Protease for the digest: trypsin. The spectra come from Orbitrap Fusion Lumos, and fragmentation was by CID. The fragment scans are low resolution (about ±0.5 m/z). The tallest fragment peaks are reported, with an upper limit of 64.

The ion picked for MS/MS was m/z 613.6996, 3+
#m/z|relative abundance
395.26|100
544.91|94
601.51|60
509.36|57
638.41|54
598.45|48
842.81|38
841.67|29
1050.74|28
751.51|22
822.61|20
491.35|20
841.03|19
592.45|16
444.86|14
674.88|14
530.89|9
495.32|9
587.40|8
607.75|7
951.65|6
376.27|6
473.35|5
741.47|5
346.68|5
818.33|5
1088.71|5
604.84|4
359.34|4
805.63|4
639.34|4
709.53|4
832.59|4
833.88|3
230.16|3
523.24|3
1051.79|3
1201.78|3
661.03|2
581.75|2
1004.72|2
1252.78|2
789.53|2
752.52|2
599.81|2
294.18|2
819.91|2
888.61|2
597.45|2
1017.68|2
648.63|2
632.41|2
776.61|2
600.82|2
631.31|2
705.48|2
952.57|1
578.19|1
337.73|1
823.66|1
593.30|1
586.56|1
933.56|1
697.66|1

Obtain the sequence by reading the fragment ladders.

The neutral mass calculated from the precursor m/z 613.6996 and charge 3+ is 1838.077 Da.

From a start of water plus a proton (19.018), the y ions read from the C-terminal end:
y2 491.35: +472.33 = a gap that fits D + K(+229.16) (order open)
y3 638.41: +147.06 = F
y4 751.51: +113.10 = L/I
y5 822.61: +71.10 = A
y6 951.65: +129.04 = E
y7 1050.74: +99.09 = V
y9 1252.78: +202.04 = a gap that fits A + M, or D + S, or T + T (order open)
From the final y ion to the whole peptide (MH+): 586.30 = K(+229.16) with the terminal +229.16

From a start of one proton (1.007), the b ions read from the N-terminal end:
b1 587.40: +586.39 = K(+229.16) with the terminal +229.16
b3 789.53: +202.13 = a gap that fits A + M, or D + S, or T + T (order open)
b5 1017.68: +228.15 = a gap that fits D + L/I, or E + V, or M + P, or N + N (order open)
b6 1088.71: +71.03 = A
b7 1201.78: +113.07 = L/I
Gap between the last b ion and the whole peptide (MH+, less water): 619.29 = a gap, left open

That gives (tmt)-K(tmt)[202.13 Da]VEALF[472.33 Da]; these steps do not settle the rest. Read L as L or I.

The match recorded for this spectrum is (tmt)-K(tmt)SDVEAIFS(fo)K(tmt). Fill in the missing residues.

202.13 = SD (calculated 202.059)
472.33 = S(fo)K(tmt) (calculated 472.285)
Whole peptide: calculated 1838.076 Da, measured 1838.077.

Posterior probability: 90%
Ions assigned: 294.18 [b1 2+], 359.34 [y1-NH3], 395.26 [b3 2+], 444.86 [b4 2+], 473.35 [y2-H2O], 491.35 [y2], 509.36 [b5 2+], 544.91 [b6 2+], 587.40 [b1], 592.45 [b7-H2O 2+], 601.51 [b7 2+], 638.41 [y3], 639.34 [y3 M+1], 674.88 [b8 2+], 751.51 [y4], 752.52 [y4 M+1], 789.53 [b3], 822.61 [y5], 823.66 [y5 M+1], 951.65 [y6], 952.57 [y6 M+1], 1017.68 [b5], 1050.74 [y7], 1051.79 [y7 M+1], 1088.71 [b6], 1201.78 [b7], 1252.78 [y9]